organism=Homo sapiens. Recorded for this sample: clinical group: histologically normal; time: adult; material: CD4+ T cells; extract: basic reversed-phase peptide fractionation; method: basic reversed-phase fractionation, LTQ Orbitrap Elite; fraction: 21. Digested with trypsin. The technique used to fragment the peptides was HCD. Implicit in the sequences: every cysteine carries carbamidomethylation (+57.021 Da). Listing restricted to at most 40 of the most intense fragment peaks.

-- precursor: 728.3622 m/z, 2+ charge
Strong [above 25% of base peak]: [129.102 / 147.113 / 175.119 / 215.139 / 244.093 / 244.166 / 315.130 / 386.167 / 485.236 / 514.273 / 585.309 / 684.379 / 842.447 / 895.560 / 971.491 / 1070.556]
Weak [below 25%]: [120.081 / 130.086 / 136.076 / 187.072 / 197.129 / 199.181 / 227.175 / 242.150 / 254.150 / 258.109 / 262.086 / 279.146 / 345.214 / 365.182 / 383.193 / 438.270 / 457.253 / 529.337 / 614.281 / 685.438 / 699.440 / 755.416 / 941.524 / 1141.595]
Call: (carb)-AEAAVESAVAGPQGR
Reliability: 99%
Mods: carbamylation on the N-terminus
Calculated mass: 1454.7114 Da
Error: -1.0 ppm
Bonds covered: 11 of 14
Protein: Sedoheptulokinase (SHPK, Q9UHJ6)
Location: 44-58
Protein's organism: Homo sapiens
Precursor neutral mass: 1454.710 Da
Explained peaks:
| m/z | ion |
|---|---|
| 175.12 | y1 |
| 242.15 | internal AAV |
| 244.09 | b2 |
| 315.13 | b3 |
| 386.17 | b4 |
| 457.25 | y4 |
| 485.24 | b5 |
| 514.27 | y5 |
| 585.31 | y6 |
| 614.28 | b6 |
| 684.38 | y7 |
| 755.42 | y8 |
| 842.45 | y9 |
| 971.49 | y10 |
| 1070.56 | y11 |
| 1141.60 | y12 |